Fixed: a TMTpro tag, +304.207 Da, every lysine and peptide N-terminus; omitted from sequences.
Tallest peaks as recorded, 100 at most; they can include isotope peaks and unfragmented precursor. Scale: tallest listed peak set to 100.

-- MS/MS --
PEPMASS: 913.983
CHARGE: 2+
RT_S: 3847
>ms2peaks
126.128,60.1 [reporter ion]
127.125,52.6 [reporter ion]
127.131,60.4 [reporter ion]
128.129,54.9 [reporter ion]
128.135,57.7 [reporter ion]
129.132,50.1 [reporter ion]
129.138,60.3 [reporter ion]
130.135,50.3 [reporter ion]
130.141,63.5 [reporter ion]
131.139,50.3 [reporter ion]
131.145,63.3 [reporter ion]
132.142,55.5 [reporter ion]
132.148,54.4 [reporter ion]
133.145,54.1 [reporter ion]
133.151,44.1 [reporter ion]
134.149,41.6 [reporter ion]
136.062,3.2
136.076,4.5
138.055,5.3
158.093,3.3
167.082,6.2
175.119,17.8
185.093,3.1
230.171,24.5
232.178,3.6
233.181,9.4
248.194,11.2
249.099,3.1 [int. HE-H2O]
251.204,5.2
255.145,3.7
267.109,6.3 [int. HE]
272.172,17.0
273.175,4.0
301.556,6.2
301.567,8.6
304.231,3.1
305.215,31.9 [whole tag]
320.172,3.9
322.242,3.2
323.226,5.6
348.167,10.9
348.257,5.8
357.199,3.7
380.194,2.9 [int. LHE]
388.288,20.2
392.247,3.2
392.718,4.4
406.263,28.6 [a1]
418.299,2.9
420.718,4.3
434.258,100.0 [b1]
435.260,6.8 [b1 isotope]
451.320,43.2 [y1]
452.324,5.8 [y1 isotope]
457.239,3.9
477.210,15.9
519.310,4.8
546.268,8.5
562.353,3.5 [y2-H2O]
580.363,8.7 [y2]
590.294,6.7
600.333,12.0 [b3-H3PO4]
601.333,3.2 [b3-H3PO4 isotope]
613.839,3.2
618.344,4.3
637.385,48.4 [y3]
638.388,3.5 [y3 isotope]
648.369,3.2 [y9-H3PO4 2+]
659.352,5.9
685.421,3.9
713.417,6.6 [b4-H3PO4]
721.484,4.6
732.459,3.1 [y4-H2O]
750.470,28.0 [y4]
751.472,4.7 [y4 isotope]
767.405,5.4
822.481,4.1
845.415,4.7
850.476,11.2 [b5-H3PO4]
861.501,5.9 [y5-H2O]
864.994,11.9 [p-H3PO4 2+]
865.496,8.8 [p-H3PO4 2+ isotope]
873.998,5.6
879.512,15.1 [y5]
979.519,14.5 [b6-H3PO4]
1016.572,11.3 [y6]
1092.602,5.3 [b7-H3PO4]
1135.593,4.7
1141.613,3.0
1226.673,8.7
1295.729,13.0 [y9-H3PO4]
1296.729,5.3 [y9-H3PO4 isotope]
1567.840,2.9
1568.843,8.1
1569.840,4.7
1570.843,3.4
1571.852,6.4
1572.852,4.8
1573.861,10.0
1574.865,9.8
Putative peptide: EPS(ph)LHEIGEK - 0.99
Molecular formula: C65[13C]14H130N15[15N]4O27P
Explained intensity: 79%
Protein: Fibroblast growth factor 12 (Fgf12, P61329)
Protein positions: 210-219
Observed mass: 1825.951 Da

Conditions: Species of origin: Mus musculus. Recorded for this sample: material: brain. Cleaved with trypsin. Peptides were fragmented with HCD and the spectra were recorded on Q Exactive HF.